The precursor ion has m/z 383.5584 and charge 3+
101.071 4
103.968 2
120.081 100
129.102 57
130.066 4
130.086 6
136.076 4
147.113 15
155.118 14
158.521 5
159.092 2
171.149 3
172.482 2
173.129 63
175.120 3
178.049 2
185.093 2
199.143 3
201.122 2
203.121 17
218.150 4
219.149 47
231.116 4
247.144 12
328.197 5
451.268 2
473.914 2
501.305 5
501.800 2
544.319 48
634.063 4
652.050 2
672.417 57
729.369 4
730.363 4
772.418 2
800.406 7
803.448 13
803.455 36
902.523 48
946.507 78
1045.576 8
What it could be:
* FVVMKGQIAR, probability 99%
Formula: C52H89N15O12S
Precursor error: -0.2 ppm
Explained intensity: 55%
Cleavages seen: 6 of 9
Source protein: Serine--tRNA ligase (serS, P0A8L3)
Protein positions: 162-171
Species: Escherichia coli
Observed mass: 1147.653 Da
Residues the ladder does not order: G6-A9
Marked peaks:
* 120.081 = Imm-F
* 672.417 = y6
* 902.523 = y8
* 544.319 = y5
* 219.149 = a2
* 803.455 = y7
* 203.121 = VM-CO internal
* 247.144 = b2
* 501.305 = y9(2+)
* 231.116 = VM internal
* 101.071 = Imm-Q
* 199.143 = VV internal
* 171.149 = VV-CO internal
* 175.120 = y1
* 772.418 = b7-H2O

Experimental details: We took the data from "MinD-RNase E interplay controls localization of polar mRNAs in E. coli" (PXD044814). This sample is of Escherichia coli origin. The sample: strain: chi1488 (minicell-producing); material: minicells (cell poles); extract: anti-GFP pull-down of MS2-GFP-bound RNA, on-bead tryptic digest. Digested with trypsin. Which instrument? Q Exactive Plus. The peak lists were processed by MaxQuant, which moves fragments of known charge to their 1+ m/z.